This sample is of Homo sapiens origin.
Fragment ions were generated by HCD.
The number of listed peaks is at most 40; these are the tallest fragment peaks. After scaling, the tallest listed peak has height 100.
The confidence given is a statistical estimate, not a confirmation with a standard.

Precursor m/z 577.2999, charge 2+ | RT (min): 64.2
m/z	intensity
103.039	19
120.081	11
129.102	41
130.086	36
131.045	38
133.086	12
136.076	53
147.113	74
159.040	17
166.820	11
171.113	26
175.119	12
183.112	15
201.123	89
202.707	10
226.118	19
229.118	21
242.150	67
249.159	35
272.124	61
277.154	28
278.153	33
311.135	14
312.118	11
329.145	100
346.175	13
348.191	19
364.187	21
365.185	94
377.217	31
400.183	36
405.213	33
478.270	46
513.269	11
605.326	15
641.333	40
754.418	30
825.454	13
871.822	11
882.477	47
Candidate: (+43.01)-DLGALYLSMK
Estimated confidence: near certain
Chemical formula: C51H84N12O16S | Calculated mass: 1152.5849 Da | Precursor mass error: +0.3 ppm | Protein match: Pleckstrin (PLEK, P08567) | Organism: Homo sapiens | Measured neutral mass: 1152.585 Da | Residues the ladder does not order: none
Assigned peaks:
103.039	19	unassigned
120.081	11	unassigned
129.102	41	y1-H2O
130.086	36	y1-NH3
131.045	38	a1
133.086	12	unassigned
136.076	53	Y immonium
147.113	74	y1
159.040	17	b1
166.820	11	unassigned
171.113	26	internal-LG
175.119	12	unassigned
183.112	15	internal-LS-H2O
201.123	89	internal-LS
202.707	10	unassigned
226.118	19	unassigned
229.118	21	unassigned
242.150	67	internal-LGA
249.159	35	internal-LY-CO
272.124	61	b2
277.154	28	internal-LY
278.153	33	y2
311.135	14	b3-H2O
312.118	11	unassigned
329.145	100	b3
346.175	13	internal-YLS-H2O
348.191	19	internal-ALY
364.187	21	internal-YLS
365.185	94	y3
377.217	31	unassigned
400.183	36	b4
405.213	33	internal-GALY
478.270	46	y4
513.269	11	b5
605.326	15	unassigned
641.333	40	y5
754.418	30	y6
825.454	13	y7
871.822	11	unassigned
882.477	47	y8